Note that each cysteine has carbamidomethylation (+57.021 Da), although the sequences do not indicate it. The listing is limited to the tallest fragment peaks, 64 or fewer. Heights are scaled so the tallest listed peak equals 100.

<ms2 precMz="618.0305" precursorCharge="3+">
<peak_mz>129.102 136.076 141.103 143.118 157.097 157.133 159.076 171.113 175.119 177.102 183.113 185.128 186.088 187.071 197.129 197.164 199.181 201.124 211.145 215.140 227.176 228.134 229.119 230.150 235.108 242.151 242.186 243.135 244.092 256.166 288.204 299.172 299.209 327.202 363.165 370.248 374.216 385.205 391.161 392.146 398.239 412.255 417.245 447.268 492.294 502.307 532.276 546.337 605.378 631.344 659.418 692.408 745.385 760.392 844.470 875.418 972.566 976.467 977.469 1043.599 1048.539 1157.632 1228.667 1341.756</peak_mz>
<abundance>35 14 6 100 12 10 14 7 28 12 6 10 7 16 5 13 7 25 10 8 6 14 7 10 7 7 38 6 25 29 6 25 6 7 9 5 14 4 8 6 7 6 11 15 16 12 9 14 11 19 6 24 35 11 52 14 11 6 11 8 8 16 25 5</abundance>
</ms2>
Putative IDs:
#1 VGVAAIIANAQGQIVSGKR, 99%
Theoretical neutral mass: 1851.0690 Da | Share of listed intensity explained: 29% | Cleavages seen: 13 of 18 | Source protein: Nudix hydrolase domain-containing protein (BJF96_g9523, A0A2J8F2W8) | Protein positions: 11-29 | Organism: Verticillium dahliae | Neutral mass: 1851.070 Da
Fragment annotation: 175.119 y1 | 447.268 y4 | 546.337 y5 | 659.418 y6 | 972.566 y9 | 1043.599 y10 | 1157.632 y11 | 1228.667 y12 | 1341.756 y13 | 157.097 b2 | 256.166 b3 | 327.202 b4 | 398.239 b5 | 129.102 a2 | 299.209 a4 | 228.134 internal GVA | 242.151 internal VAA | 299.172 internal IAN | 412.255 internal IIAN

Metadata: Organism: Verticillium dahliae JR2. Mycelium grown 5 days in potato dextrose medium; protein extraction, GFP-Trap agarose pull-down, chloroform-methanol extraction, trypsin digest with RapiGest, StageTip cleanup; nanoLC-MS/MS on Q Exactive HF (HCD), MaxQuant/Perseus label-free analysis. Sample conditions: strain: JR2; material: mycelium; medium: potato dextrose medium; time: 5 days growth; extract: GFP-Trap pull-down eluate. Protease used: trypsin. Run on Q Exactive HF. Fragment m/z values are singly charged equivalents where a charge could be assigned, and as recorded otherwise.